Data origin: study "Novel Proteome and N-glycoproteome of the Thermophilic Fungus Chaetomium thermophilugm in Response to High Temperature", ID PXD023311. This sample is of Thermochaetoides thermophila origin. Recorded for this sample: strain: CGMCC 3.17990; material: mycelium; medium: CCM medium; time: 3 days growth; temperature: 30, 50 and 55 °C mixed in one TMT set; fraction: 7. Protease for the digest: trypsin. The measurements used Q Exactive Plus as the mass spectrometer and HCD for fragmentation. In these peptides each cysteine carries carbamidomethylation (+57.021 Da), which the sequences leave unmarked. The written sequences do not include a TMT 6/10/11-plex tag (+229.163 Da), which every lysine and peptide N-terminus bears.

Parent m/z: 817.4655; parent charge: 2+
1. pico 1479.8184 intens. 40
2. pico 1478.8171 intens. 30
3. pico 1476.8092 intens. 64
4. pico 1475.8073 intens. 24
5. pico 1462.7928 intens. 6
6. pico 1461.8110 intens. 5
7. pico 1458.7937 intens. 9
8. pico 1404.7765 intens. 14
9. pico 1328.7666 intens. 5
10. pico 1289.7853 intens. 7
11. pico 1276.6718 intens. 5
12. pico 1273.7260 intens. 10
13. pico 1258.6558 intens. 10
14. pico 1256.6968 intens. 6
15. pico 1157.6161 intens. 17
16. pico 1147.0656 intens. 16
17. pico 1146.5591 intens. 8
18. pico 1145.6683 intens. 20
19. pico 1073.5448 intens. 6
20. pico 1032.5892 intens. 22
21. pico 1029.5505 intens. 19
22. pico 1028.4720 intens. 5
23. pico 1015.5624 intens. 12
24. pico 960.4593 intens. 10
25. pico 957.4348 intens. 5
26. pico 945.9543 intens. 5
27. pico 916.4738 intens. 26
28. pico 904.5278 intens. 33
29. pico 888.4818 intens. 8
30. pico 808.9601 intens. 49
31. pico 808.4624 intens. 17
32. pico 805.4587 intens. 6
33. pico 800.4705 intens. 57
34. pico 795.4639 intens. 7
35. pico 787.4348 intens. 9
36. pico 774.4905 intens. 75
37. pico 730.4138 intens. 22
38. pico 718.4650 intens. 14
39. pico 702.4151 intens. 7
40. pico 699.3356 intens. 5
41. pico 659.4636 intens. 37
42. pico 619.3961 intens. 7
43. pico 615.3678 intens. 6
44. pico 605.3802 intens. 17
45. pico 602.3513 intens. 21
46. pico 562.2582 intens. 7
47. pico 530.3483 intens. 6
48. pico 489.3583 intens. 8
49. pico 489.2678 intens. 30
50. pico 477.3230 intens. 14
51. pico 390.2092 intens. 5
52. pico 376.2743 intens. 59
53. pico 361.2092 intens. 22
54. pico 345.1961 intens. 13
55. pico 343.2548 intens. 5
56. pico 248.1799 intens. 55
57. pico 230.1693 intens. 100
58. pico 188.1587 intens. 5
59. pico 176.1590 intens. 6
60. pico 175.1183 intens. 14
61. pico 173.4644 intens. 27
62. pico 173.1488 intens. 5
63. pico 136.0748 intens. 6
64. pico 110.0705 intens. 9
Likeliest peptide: MQLQGELQTK
Probability correct: 0.99
Modifications: only the fixed ones; Chemical formula: C65[13C]8H126N16[15N]2O21S; Calculated monoisotopic mass: 1632.9275 Da; Mass error: -6.7 ppm; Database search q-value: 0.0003; From protein: Putative mitochondrial oxaloacetate protein (CTHT_0071090, G0SFJ8); Protein positions: 32-41; Precursor neutral mass: 1632.916 Da; Order not fixed by the main ion series: none
Ion assignments: 230.17 -> intact tag | 361.21 -> b1 | 376.27 -> y1 | 477.32 -> y2 | 489.27 -> b2 | 602.35 -> b3 | 605.38 -> y3 | 702.42 -> a4 | 718.47 -> y4 | 730.41 -> b4 | 787.43 -> b5 | 808.46 -> precursor-H2O^2 | 808.96 -> precursor-NH3^2 | 888.48 -> a6 | 904.53 -> y6 | 916.47 -> b6 | 1015.56 -> y7-NH3 | 1029.55 -> b7 | 1032.59 -> y7 | 1145.67 -> y8 | 1157.62 -> b8 | 1256.70 -> y9-NH3 | 1258.66 -> b9 | 1273.73 -> y9